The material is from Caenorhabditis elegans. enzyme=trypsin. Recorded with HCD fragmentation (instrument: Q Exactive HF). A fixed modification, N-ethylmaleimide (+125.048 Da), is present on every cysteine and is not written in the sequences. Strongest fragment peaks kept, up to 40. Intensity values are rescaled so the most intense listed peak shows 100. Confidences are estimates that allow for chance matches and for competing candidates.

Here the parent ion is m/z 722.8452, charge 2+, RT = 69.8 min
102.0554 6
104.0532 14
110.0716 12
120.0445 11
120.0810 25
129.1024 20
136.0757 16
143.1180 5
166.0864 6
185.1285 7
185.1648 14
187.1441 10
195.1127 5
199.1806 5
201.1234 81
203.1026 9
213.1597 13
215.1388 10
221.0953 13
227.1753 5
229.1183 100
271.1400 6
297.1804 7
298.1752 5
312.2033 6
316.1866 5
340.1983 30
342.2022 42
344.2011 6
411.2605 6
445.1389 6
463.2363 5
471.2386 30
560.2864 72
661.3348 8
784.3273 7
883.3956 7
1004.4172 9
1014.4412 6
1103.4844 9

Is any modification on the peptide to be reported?
Yes, a diglycine remnant of ubiquitin on K9.

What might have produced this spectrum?
1. DLIVCDTPK[+114.0429]MA | 99%

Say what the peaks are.
y2 at 221.0953, y3 at 463.2363, y4 at 560.2864, y5 at 661.3348, y7 at 1004.4172, y8 at 1103.4844, b2 at 229.1183, b3 at 342.2022, a2 at 201.1234, int(IV-CO) at 185.1648, int(LI-CO) at 199.1806, int(IV) at 213.1597, int(LI) at 227.1753, int(PK[+114.0429]-CO) at 312.2033, int(PK[+114.0429]) at 340.1983, int(CDT) at 445.1389, int(PK[+114.0429]M) at 471.2386, M immonium at 104.0532

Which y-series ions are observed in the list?
y2, y3, y4, y5, y7 and y8.

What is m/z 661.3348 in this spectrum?
m/z 661.3348 is labelled y5, which refers to the last 5 residues (TPKMA), charge 1+.

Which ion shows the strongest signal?
Ion: b2. m/z: 229.1183. Corresponds to the first 2 residues (DL), charge 1+.

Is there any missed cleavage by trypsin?
It has none.